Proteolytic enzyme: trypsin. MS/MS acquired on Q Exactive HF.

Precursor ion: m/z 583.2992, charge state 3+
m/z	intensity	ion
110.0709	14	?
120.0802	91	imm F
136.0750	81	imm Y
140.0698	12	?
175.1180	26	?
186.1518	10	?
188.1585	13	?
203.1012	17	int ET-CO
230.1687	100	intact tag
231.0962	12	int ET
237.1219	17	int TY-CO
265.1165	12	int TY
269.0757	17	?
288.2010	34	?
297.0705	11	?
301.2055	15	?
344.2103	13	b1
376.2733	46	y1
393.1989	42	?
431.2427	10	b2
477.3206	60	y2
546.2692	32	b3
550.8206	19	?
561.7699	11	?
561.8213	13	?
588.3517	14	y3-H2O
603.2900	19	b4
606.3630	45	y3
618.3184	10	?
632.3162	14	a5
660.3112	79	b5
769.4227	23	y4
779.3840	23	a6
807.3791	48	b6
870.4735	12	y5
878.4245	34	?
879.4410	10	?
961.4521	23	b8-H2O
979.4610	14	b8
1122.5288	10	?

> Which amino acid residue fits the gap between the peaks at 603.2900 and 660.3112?
Gap 57.0212: glycine (G), residue mass 57.0215.

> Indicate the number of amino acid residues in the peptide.
Peptide length = 12 residues.

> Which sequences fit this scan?
[TMT6plex]-NSDGGFATYETK[TMT6plex]
Estimated confidence: secure, 99%

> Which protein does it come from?
Lanosterol synthase (Lss, P48450, Rattus norvegicus), residues 496 to 507.